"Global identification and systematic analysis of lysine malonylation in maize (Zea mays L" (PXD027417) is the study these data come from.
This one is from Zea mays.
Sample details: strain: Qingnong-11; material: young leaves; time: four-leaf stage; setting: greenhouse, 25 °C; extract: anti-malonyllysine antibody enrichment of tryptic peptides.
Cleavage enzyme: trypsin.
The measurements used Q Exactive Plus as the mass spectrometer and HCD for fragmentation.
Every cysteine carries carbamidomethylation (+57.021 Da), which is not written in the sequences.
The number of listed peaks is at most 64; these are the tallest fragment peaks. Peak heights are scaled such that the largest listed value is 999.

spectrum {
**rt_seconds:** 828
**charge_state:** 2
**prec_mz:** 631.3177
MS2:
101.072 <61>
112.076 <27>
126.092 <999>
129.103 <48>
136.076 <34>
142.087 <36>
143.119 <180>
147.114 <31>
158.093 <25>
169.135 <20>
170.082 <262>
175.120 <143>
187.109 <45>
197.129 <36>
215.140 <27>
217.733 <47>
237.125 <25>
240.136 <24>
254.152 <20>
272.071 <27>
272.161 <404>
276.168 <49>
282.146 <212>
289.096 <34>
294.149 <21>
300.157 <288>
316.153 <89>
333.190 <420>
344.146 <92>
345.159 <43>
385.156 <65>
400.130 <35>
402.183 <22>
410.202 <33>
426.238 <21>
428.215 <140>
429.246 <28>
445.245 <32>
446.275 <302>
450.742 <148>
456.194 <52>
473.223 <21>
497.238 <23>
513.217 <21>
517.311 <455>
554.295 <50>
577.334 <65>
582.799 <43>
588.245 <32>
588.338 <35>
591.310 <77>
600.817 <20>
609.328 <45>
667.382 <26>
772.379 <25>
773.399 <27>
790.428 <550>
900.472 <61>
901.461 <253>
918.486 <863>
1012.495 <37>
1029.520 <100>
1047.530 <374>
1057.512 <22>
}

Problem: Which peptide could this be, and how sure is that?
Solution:
  K[Malonyl]EQCLALGTR - 99%

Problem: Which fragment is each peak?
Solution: [(101.072, "immonium Q"), (158.093, "y1-NH3"), (175.120, "y1"), (187.109, "a1"), (254.152, "int(LGT-H2O)"), (272.161, "int(LGT)"), (276.168, "y2"), (289.096, "int(QC)"), (316.153, "a2"), (333.190, "y3"), (344.146, "b2"), (345.159, "int(CLA)"), (402.183, "int(QCL)"), (429.246, "y4-NH3"), (446.275, "y4"), (450.742, "y8-H2O^2"), (473.223, "int(QCLA)"), (517.311, "y5"), (773.399, "y7-NH3"), (790.428, "y7"), (900.472, "y8-H2O"), (901.461, "y8-NH3"), (918.486, "y8"), (1029.520, "y9-H2O"), (1047.530, "y9")]

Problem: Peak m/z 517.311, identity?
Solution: Identity of m/z 517.311: y5 - the last 5 residues (ALGTR), charge 1+.

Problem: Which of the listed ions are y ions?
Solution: y1, y2, y3, y4, y5, y7, y8 and y9.

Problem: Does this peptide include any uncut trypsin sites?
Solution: No missed cleavages.

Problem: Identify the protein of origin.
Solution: Photosystem I reaction center subunit II, chloroplastic (ZEAMMB73_Zm00001d013039, A0A1D6GF65), residues 161 to 170; number of other genes with the same peptide: 5.